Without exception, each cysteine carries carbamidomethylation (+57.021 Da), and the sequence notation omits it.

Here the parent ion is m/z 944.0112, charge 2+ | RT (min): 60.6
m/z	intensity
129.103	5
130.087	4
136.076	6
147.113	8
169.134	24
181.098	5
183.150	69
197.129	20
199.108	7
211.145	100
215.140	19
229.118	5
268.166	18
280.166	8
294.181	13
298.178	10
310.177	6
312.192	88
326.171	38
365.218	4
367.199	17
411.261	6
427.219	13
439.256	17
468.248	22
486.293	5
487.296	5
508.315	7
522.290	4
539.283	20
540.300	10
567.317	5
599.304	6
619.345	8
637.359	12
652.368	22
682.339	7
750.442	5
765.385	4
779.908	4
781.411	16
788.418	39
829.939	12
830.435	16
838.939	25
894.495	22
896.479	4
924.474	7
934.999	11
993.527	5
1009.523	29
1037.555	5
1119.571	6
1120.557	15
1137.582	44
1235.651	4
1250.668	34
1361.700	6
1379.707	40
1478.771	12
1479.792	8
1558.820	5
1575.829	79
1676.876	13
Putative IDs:
  PLTPVEIQDLELATGYK | 99%
Modified residues: none
Formula: C86H139N19O28
Calculated monoisotopic mass: 1886.0037 Da
Precursor error: +2.2 ppm
Intensity explained: 92%
Bonds covered: 15 of 16
Source protein: Interleukin-27 receptor subunit alpha (IL27RA, Q6UWB1)
Position in protein: 187-203
Taxon: Homo sapiens
Residues the ladder does not order: P1-L2
Labelled peaks:
  147.113 y1 +K
  310.177 y2 +Y
  367.199 y3 +G
  468.248 y4 +T
  539.283 y5 +A
  652.368 y6 +L
  781.411 y7 +E
  894.495 y8 +L
  1009.523 y9 +D
  1137.582 y10 +Q
  1250.668 y11 +I
  1379.707 y12 +E
  1478.771 y13 +V
  1575.829 y14 +P
  788.418 y14++
  1676.876 y15 +T
  838.939 y15++
  211.145 b2 +PL
  312.192 b3 +T
  508.315 b5 +PV
  637.359 b6 +E
  750.442 b7 +I
  993.527 b9 +QD
  1235.651 b11 +LE
  129.103 y1-H2O
  130.087 y1-NH3
  1119.571 y10-H2O
  1120.557 y10-NH3
  1361.700 y12-H2O
  779.908 y14-NH3++
  829.939 y15-H2O++
  830.435 y15-NH3++
  294.181 b3-H2O
  619.345 b6-H2O
  183.150 a2
  934.999 parent-H2O++
  169.134 PV-CO internal
  181.098 TP-H2O internal
  197.129 PV internal
  199.108 TP internal
  215.140 LT internal
  229.118 VE internal
  280.166 TPV-H2O internal
  298.178 TPV internal
  326.171 PVE internal
  411.261 LTPV internal
  427.219 TPVE internal
  439.256 PVEI internal
  567.317 PVEIQ internal
  682.339 PVEIQD internal
  136.076 immonium Y

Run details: Source species: Homo sapiens. Fragmentation: HCD.